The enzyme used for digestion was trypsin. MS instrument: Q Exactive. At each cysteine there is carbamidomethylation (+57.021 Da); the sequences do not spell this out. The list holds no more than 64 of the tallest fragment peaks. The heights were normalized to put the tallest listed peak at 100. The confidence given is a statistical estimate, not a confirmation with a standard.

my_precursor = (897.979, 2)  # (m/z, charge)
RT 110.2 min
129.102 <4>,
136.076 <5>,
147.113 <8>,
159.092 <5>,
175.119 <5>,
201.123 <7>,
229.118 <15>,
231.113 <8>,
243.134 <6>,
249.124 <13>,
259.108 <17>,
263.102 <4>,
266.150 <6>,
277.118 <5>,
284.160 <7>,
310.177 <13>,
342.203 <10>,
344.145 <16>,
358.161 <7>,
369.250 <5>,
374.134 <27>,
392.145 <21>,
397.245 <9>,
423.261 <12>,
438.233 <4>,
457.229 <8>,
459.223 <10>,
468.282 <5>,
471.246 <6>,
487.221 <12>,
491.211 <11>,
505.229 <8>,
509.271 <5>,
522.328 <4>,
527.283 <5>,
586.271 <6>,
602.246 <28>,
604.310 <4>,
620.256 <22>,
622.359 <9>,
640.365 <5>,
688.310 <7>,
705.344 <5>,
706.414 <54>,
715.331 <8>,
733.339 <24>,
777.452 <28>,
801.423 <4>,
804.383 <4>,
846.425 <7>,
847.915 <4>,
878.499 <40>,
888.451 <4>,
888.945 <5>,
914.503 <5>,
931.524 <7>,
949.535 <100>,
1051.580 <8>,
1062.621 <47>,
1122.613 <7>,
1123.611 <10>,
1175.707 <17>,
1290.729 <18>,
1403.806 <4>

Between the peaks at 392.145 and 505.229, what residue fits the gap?
The separation is 113.084, consistent with leucine or isoleucine (L/I) at residue mass 113.084.

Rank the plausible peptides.
EFDLDLIATAPSVIYK
Probability: 0.99
Close rivals: -

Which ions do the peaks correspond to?
147.11 -> y1, 310.18 -> y2, 423.26 -> y3, 522.33 -> y4, 706.41 -> y6, 777.45 -> y7, 878.50 -> y8, 949.54 -> y9, 1062.62 -> y10, 1175.71 -> y11, 1290.73 -> y12, 1403.81 -> y13, 277.12 -> b2, 392.15 -> b3, 505.23 -> b4, 620.26 -> b5, 733.34 -> b6, 846.43 -> b7, 129.10 -> y1-H2O, 931.52 -> y9-H2O, 259.11 -> b2-H2O, 374.13 -> b3-H2O, 487.22 -> b4-H2O, 602.25 -> b5-H2O, 715.33 -> b6-H2O, 249.12 -> a2, 705.34 -> a6, 201.12 -> internal-DL-CO, 229.12 -> internal-DL, 263.10 -> internal-FD, 266.15 -> internal-PSV-H2O, 284.16 -> internal-PSV, 342.20 -> internal-LDL, 344.15 -> internal-DLD, 397.25 -> internal-PSVI, 457.23 -> internal-DLDL, 491.21 -> internal-FDLD, 136.08 -> imm(Y)